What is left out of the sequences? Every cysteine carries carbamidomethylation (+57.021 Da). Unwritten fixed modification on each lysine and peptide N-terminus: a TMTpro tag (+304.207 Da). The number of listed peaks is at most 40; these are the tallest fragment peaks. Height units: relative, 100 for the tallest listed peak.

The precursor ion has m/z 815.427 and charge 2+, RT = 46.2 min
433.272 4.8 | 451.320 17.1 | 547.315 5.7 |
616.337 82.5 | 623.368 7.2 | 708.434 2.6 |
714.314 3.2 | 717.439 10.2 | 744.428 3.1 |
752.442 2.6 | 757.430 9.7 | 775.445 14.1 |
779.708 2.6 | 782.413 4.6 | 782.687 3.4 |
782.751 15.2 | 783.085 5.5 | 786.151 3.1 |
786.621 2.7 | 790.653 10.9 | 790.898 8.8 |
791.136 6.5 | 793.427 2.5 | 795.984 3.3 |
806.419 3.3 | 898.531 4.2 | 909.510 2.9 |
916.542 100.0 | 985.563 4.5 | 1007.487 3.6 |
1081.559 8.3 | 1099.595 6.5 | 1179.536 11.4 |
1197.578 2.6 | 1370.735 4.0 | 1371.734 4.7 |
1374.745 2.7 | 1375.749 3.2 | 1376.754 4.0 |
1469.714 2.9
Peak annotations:
| m/z | ion |
|---|---|
| 916.542 | y6 |
| 616.337 | b3-H3PO4 |
| 451.320 | y1 |
| 1179.536 | b8 |
| 1081.559 | b8-H3PO4 |
| 623.368 | y3 |
| 547.315 | b2 |
| 433.272 | b1 |
| 985.563 | y7-H3PO4 |
| 898.531 | y6-H2O |
| 1007.487 | b6 |
| 806.419 | parent-H2O++ |
| 714.314 | b3 |
| 909.510 | b6-H3PO4 |
| 1197.578 | y8 |
Best match: QNS(ph)PPVGDK [near certain, 99%]
PTMs: phosphorylation on S3 | Molecular formula: C55[13C]14H115N14[15N]4O24P | Calculated monoisotopic mass: 1628.8420 Da | Matched intensity: 65% | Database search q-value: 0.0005 | Source protein: ATPase family AAA domain-containing protein 2 (Atad2, Q8CDM1) | Organism: Mus musculus | Order not shown by the fragments: P4-V6, G7-D8

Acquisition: Sample from Mus musculus. Conditions of this sample: material: bone marrow-derived macrophages. Digestion protease: trypsin. Mass spectrometer: Orbitrap Eclipse. Fragmentation method: CID.